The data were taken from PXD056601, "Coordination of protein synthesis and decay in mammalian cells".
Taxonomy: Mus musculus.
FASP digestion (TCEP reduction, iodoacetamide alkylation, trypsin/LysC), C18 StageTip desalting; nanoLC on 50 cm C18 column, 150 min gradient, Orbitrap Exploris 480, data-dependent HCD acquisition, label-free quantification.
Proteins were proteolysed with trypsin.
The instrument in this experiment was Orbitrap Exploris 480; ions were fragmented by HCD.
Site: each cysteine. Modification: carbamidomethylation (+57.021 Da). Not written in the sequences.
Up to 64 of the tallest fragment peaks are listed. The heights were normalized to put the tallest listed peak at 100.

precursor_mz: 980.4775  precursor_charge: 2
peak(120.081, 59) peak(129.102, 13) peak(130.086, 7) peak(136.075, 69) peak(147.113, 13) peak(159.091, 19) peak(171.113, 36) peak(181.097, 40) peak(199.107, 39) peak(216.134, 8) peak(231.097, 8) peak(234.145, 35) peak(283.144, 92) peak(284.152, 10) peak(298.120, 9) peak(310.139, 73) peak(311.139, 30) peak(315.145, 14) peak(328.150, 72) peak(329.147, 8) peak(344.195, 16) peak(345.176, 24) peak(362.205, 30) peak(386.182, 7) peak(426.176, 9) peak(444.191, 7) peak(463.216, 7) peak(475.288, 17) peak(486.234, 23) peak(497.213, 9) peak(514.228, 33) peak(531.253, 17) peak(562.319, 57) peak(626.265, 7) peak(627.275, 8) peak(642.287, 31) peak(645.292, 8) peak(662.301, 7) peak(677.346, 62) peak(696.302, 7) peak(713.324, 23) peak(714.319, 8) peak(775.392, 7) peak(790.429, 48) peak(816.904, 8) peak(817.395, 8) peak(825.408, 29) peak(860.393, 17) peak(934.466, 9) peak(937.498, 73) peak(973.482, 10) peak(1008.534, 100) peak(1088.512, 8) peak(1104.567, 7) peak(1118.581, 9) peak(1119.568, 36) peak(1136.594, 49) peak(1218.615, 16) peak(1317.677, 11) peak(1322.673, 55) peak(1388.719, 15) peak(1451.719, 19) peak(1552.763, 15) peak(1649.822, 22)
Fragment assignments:
| m/z | ion |
|---|---|
| 147.11 | y1 |
| 234.15 | y2 |
| 362.21 | y3 |
| 475.29 | y4 |
| 562.32 | y5 |
| 677.35 | y6 |
| 790.43 | y7 |
| 937.50 | y8 |
| 1008.53 | y9 |
| 1136.59 | y10 |
| 1322.67 | y11 |
| 1451.72 | y12 |
| 1552.76 | y13 |
| 1649.82 | y14 |
| 825.41 | y14²⁺ |
| 311.14 | b2 |
| 129.10 | y1-H2O |
| 130.09 | y1-NH3 |
| 216.13 | y2-H2O |
| 344.20 | y3-H2O |
| 345.18 | y3-NH3 |
| 1118.58 | y10-H2O |
| 1119.57 | y10-NH3 |
| 816.90 | y14-NH3²⁺ |
| 283.14 | a2 |
| 171.11 | int(PT-CO) |
| 181.10 | int(PT-H2O) |
| 199.11 | int(PT) |
| 231.10 | int(TE) |
| 310.14 | int(PTE-H2O) |
| 315.15 | int(WQ) |
| 328.15 | int(PTE) |
| 386.18 | int(WQA) |
| 426.18 | int(EWQ-H2O) |
| 444.19 | int(EWQ) |
| 463.22 | int(FIDS) |
| 514.23 | int(PTEW) |
| 642.29 | int(PTEWQ) |
| 713.32 | int(PTEWQA) |
| 120.08 | imm(F) |
| 136.08 | imm(Y) |
| 159.09 | imm(W) |
Best candidate: FYPTEWQAFIDSLQSK (99%)
Modifications: none | Chemical formula: C93H130N20O27 | Precursor error: -0.5 ppm | Explained intensity: 86% | Backbone bonds with an ion: 14 of 15 | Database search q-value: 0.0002 | From protein: Nucleolar protein 16 (Nop16, Q9CPT5) | Order not fixed by the main ion series: F1-Y2
Probable second peptide in the scan: QMAEIAVNAVLTVADMER/2 at m/z 980.99, with y8 934.47, y10 1104.57, y11 1218.62, y12 1317.68, y13 1388.72